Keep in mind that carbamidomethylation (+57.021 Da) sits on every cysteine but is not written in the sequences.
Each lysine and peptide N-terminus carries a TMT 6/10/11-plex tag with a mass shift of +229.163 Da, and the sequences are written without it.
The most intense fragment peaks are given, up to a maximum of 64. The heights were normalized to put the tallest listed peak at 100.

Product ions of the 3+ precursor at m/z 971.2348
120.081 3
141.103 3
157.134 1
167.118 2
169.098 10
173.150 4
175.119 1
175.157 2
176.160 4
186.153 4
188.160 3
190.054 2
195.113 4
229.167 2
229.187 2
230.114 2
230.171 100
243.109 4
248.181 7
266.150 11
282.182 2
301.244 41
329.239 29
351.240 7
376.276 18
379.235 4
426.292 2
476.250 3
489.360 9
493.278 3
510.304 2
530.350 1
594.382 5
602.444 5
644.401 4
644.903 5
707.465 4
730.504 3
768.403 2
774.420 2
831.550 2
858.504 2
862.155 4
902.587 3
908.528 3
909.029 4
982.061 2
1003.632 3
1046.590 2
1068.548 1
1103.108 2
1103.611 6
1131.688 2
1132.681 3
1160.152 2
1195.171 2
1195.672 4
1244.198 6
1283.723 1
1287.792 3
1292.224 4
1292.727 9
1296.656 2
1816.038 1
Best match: VPPAINQFTQALDRQTATQLLK - 99%
Modifications: only the fixed ones; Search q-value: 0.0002; Protein: Large ribosomal subunit protein eL8 (Rpl7a, P12970); Measured neutral mass: 2910.683 Da; Order taken from the database: N6-Q7, T9-D13
Ions assigned: y1 (376.276) | y2 (489.360) | y3 (602.444) | y4 (730.504) | y5 (831.550) | y6 (902.587) | y7 (1003.632) | y8 (1131.688) | y9 (1287.792) | y9^2 (644.401) | y14 (1816.038) | y14^2 (908.528) | y15^2 (982.061) | y17^2 (1103.108) | y19^2 (1195.171) | y21^2 (1292.224) | b1 (329.239) | b2 (426.292) | b4 (594.382) | b5 (707.465) | y21-17^2 (1283.723) | a1 (301.244) | internal PPA (266.150) | internal PAI (282.182) | internal PPAI (379.235) | internal PPAIN (493.278) | immonium F (120.081) | intact tag (230.171) | y9^2 M+1 (644.903) | y14^2 M+1 (909.029) | y19^2 M+1 (1195.672) | y21^2 M+1 (1292.727)

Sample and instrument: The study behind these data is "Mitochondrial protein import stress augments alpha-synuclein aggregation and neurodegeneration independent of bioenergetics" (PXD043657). The material is from Mus musculus. Sample details: material: spinal cord, Triton X-100 insoluble fraction; extract: 0.5% Triton X-100 insoluble fraction. The protein sample was treated with trypsin for digestion. Spectra were acquired on Orbitrap Fusion Lumos.